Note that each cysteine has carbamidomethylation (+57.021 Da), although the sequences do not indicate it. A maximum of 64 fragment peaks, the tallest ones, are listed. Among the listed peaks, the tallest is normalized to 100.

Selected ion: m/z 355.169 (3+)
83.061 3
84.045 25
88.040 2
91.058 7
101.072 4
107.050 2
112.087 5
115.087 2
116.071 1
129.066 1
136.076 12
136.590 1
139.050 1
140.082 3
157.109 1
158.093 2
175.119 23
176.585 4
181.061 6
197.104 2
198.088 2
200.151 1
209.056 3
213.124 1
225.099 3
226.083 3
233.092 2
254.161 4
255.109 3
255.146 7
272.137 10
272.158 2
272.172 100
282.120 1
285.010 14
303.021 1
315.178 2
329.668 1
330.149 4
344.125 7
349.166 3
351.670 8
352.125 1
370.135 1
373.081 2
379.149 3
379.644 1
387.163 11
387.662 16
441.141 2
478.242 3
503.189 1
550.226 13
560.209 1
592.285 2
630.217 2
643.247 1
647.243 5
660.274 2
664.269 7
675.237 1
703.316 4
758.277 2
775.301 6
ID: QNYDRDPR
Conf.: fairly high, 95%
Share of listed intensity explained: 69%
Bond coverage: 3 of 7
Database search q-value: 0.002
Protein match: Glutamine synthetase (glnA, A0A0S4KQM4)
Position in protein: 99-106
Measured neutral mass: 1062.485 Da
Stretches of unproven order: Q1-Y3, D4-D6
Fragment matches: y2 272.172, Imm-Q-NH3 84.045, y1 175.119, b6-H2O++ 387.662, int. YDRD 550.226, Imm-Y 136.076, int. DRD 387.163, int. DR 272.137, y2-NH3 255.146, b6-NH3 775.301, Imm-R-NH3 112.087, y2-H2O 254.161, a1 101.072, b5-H2O++ 330.149, b2-NH3 226.083, prec-H2O+++ 349.166, b2-H2O 225.099, y1-NH3 158.093, Imm-D 88.040, b5-NH3 660.274, y1-H2O 157.109, b4-H2O 503.189, y5++ 329.668, y2++ 136.590

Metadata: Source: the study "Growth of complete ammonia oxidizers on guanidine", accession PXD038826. Species: Candidatus Nitrospira inopinata. Proteolysis: trypsin. Acquisition: HCD on Q Exactive HF.